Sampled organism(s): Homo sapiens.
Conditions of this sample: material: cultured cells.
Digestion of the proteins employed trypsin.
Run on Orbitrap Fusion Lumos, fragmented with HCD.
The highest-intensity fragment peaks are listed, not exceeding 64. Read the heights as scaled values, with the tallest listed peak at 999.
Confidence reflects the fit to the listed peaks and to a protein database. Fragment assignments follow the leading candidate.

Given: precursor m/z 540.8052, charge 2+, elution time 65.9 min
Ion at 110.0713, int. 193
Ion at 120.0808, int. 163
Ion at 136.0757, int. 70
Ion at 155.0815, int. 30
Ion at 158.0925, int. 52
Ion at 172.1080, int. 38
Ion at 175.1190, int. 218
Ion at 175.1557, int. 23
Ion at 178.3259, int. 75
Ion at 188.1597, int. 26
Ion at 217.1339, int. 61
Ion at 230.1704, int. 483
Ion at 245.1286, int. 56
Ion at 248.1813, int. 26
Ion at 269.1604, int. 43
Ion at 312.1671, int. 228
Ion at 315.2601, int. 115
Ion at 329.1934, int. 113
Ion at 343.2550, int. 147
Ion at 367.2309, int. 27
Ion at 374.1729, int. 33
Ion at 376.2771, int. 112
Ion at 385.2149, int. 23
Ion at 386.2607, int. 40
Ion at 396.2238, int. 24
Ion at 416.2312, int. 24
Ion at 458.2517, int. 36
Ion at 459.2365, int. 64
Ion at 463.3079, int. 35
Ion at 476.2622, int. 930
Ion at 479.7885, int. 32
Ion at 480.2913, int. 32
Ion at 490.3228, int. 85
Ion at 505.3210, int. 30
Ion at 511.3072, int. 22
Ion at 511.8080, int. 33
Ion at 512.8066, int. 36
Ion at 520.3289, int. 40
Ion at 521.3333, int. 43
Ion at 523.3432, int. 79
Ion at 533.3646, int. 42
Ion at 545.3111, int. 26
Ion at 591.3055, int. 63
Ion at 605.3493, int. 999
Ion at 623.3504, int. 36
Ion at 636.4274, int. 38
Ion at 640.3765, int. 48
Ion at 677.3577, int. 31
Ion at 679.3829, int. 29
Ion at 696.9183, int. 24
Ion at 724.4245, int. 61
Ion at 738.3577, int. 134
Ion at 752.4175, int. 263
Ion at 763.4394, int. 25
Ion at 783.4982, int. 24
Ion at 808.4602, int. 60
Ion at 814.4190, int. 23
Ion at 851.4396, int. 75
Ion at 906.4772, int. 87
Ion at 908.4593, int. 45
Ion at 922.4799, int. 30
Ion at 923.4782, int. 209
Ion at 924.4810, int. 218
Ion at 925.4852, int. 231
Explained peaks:
- y1 +R, 175.12
- y3 +PG, 329.19
- y4 +F, 476.26
- y6 +FD, 738.36
- b1 +(tmt)-L, 343.26
- b2 +F, 490.32
- b3 +D, 605.35
- b4 +F, 752.42
- y1-NH3, 158.09
- y3-NH3, 312.17
- y4-H2O, 458.25
- y4-NH3, 459.24
- a1, 315.26
- a4, 724.42
- PG internal, 155.08
- FP-CO internal, 217.13
- FP internal, 245.13
- imm. F, 120.08
- intact tag, 230.17
Best hit: (tmt)-LFDFPGR (prob. 99%)
Modified residues: a TMT 6/10/11-plex tag on the N-terminus
Elemental formula: C49[13C]4H78N11[15N]O12
Backbone bonds with an ion: 5 of 6
Protein: Protein RCC2 (RCC2, Q9P258)
Residues: 378-384
Organism: Homo sapiens
Neutral mass: 1079.596 Da